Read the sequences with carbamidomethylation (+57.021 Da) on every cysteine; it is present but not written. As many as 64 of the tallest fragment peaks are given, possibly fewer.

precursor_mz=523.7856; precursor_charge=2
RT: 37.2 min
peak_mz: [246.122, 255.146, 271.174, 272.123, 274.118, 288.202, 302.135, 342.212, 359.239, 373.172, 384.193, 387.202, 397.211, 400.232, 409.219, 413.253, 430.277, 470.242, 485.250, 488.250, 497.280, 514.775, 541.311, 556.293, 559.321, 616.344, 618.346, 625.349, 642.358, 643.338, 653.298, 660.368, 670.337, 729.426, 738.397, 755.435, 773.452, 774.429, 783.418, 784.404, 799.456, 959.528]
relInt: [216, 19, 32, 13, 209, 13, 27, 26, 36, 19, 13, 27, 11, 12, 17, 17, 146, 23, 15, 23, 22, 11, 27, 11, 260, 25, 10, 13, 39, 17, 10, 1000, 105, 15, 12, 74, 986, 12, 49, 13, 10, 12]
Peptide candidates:
* SWLTEAALR - 99%
PTMs: none | Monoisotopic mass: 1045.5556 Da | Error: +1.0 ppm | Bond coverage: 7 of 8 | Species: Caulobacter vibrioides | Measured neutral mass: 1045.557 Da | Residues the ladder does not order: L8-R9
Identified fragments: 246.122 is a2; 271.174 is y2-NH3; 272.123 is internal EAA; 274.118 is b2; 288.202 is y2; 302.135 is internal TEA; 342.212 is y3-NH3; 359.239 is y3; 373.172 is internal TEAA; 387.202 is b3; 413.253 is y4-NH3; 430.277 is y4; 470.242 is b4-H2O; 488.250 is b4; 514.775 is p-H2O(2+); 541.311 is y5-H2O; 559.321 is y5; 642.358 is y6-H2O; 643.338 is y6-NH3; 660.368 is y6; 755.435 is y7-H2O; 773.452 is y7; 959.528 is y8

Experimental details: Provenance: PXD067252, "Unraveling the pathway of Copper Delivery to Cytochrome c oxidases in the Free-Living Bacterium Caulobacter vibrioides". Organism: Caulobacter vibrioides NA1000. The sample: strain: NA1000; material: whole cells. Enzymatic digestion was performed using trypsin. MS/MS acquired on timsTOF Pro.